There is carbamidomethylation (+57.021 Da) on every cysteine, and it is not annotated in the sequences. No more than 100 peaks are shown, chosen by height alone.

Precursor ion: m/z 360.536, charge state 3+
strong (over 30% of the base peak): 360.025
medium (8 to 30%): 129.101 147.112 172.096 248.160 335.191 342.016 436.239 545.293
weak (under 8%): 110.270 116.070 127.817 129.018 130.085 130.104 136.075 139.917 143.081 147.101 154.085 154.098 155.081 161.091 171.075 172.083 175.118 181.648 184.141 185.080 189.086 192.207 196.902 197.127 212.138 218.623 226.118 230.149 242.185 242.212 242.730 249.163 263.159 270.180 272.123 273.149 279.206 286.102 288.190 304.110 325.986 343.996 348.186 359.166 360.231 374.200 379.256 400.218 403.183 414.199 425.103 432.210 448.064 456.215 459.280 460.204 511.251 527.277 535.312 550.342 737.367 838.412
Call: IKTSDVTSTK
Reliability: 99%
Close rivals: none close
Elemental formula: C45H82N12O18
Theoretical neutral mass: 1078.5870 Da
Cleavages seen: 7 of 9
Source protein: Probable ATP-dependent RNA helicase DDX6 (DDX6, P26196)
Residues: 85-94
Taxon: Homo sapiens
Peak labels:
116.070,y2-NH3++
129.101,y1-H2O+
130.085,y1-NH3+
130.104,y1-H2O+ 13C
147.112,y1+
218.623,y4++
230.149,y2-H2O+
242.185,b2+
248.160,y2+
249.163,y2+ 13C
273.149,b5++
286.102,TSD-H2O internal
304.110,TSD internal
335.191,y3+
403.183,TSDV internal
432.210,KTSD internal
436.239,y4+
527.277,b5-H2O+
535.312,y5+
545.293,b5+
737.367,y7+
838.412,y8+

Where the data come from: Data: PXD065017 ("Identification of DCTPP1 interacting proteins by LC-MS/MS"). The biological material was derived from Homo sapiens. Experimental condition: strain: HTR-8/SVneo; material: cell lysate; treatment: anti-HA immunoprecipitation; extract: anti-HA immunoprecipitate, in-gel tryptic digest. Digestion of the proteins employed trypsin. Measurements were performed with Orbitrap Eclipse as the instrument. Peaks come from MaxQuant's processed lists, in which most multiply charged fragments are given as 1+.